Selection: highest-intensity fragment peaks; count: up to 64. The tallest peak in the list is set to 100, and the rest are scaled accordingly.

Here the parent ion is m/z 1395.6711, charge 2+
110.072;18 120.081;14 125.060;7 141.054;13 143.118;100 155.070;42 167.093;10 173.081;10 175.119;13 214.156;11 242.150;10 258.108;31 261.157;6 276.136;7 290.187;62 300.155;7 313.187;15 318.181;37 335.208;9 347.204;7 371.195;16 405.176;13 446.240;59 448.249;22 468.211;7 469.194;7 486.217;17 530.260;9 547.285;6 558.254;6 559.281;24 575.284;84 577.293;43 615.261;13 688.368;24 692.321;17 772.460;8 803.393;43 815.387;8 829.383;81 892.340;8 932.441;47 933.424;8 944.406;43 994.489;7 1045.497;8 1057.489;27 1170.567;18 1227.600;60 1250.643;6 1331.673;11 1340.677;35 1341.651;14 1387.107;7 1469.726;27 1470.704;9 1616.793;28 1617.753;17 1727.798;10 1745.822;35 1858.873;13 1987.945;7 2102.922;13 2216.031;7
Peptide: (cam)-IFQELDEIEFELGLIDHDETTAR (75%)
Fragment annotation: 110.07 imm. H, 120.08 imm. F, 143.12 a1, 175.12 y1, 258.11 internal QE, 276.14 internal FQ, 290.19 a2, 300.16 internal ELG, 318.18 b2, 347.20 y3, 371.20 internal QEL, 405.18 internal FQE, 446.24 b3, 448.25 y4, 486.22 internal QELD, 547.29 a4, 558.25 b4-NH3, 559.28 y5-H2O, 575.28 b4, 577.29 y5, 688.37 b5, 692.32 y6, 803.39 b6, 829.38 y7, 932.44 b7, 944.41 y8, 994.49 y17++, 1057.49 y9, 1170.57 y10, 1227.60 y11, 1340.68 y12, 1469.73 y13, 1616.79 y14, 1727.80 y15-H2O, 1745.82 y15, 1987.95 y17

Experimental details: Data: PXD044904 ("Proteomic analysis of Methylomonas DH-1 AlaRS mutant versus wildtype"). Source species: Methylomonas sp. Conditions of this sample: strain: DH-1; material: cells; medium: nitrate mineral salts medium with 20% methane. Digestion enzyme: trypsin. The peptide ions were fragmented by HCD; the mass spectrometer was Q Exactive Plus.